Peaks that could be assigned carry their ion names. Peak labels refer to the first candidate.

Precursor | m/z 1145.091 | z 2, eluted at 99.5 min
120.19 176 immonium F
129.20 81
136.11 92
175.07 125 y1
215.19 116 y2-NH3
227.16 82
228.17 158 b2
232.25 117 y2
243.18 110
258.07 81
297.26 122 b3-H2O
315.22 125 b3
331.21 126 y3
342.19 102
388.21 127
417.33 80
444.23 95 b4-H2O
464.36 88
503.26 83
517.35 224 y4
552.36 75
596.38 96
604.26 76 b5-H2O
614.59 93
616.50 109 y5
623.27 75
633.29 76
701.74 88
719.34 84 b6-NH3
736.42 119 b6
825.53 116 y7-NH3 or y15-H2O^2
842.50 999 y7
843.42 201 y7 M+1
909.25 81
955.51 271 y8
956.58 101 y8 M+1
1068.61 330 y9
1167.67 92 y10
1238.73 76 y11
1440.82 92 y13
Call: INSFC[+57.0215]NIDSAVLLPEVWVGR 99%
Modifications: carbamidomethylation on C5
Molecular formula: C103H161N27O30S
Share of listed intensity explained: 73%
Residues the ladder does not order: I1-N2, F4-N6, D8-S9, P14-E15

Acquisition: The sample comes from Salmonella phage SPN3US. Recorded for this sample: material: cells; medium: M9CA medium with glucose. The peptides come from proteins digested with trypsin. Recorded on Orbitrap Fusion Lumos. Expect fragment mass errors of up to 0.5 m/z.